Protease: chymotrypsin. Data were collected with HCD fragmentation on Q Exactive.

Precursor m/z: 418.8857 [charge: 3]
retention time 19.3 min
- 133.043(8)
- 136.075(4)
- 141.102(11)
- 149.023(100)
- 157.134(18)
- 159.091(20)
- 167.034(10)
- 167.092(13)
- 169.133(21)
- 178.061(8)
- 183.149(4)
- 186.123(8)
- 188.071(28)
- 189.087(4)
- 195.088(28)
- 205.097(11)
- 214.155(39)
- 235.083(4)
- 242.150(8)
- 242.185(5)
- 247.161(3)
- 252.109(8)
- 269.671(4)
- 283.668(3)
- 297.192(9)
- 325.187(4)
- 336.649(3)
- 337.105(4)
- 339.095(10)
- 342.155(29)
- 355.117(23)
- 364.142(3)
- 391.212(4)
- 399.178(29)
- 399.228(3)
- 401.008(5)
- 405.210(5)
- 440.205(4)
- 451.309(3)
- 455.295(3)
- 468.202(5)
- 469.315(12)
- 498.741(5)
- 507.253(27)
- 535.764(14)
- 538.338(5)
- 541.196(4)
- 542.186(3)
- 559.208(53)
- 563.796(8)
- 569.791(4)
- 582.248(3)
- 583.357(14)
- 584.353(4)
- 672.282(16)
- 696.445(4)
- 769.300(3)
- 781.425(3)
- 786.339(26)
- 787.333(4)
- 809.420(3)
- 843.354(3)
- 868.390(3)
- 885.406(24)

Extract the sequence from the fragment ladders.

Precursor m/z 418.8857, charge 3+, neutral mass 1253.635 Da.

y series | from C-terminus | start H2O + H+ (19.018):
y1 205.097: +186.079 = W
y2 342.155: +137.058 = H
y3 399.178: +57.023 = G
y4 559.208: +160.030 = C(+57.02)
y5 672.282: +113.074 = L/I
y6 786.339: +114.057 = N
y7 885.406: +99.067 = V
Last y ion to MH+: 369.24 = a stretch of undetermined residues

From a start of one proton (1.007), the b ions read from the N-terminal end:
b2 242.150: +241.143 = tentatively L/I + Q, order unknown
b4 469.315: +227.165 = tentatively K + V, order unknown
b5 583.357: +114.042 = N
b6 696.445: +113.088 = L/I

Given the precursor mass, the b ion at 242.150 and the y ion at 885.406 break bonds that are 128.09 apart: K

These steps get as far as <241.143>KVNLC[Carbamidomethyl]GHW, leaving the gaps open. Mass does not tell L from I, so L stands for either.

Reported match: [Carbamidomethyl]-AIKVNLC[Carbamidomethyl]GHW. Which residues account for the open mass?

- [Carbamidomethyl]-AI: calculated 241.143, observed 241.143
Its calculated mass is 1253.634 Da, and the precursor gives 1253.635.

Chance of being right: 0.85
Peak identities:
  559.208 y4
  214.155 a2
  399.178 y3
  342.155 y2
  195.088 int GH
  507.253 y8 2+
  786.339 y6
  885.406 y7
  355.117 int C[Carbamidomethyl]GH
  159.091 W immonium
  672.282 y5
  583.357 b5
  167.092 int GH-CO
  469.315 b4
  205.097 y1
  242.150 b2
  133.043 C(cam) immonium
  563.796 y9 2+
  242.185 int IK
  498.741 y8-NH3 2+
  468.202 int LC[Carbamidomethyl]GH
  696.445 b6
  541.196 y4-H2O
  336.649 y5 2+
  769.300 y6-NH3
  868.390 y7-NH3
  455.295 int IKVN
  451.309 b4-H2O
  283.668 b5-NH3 2+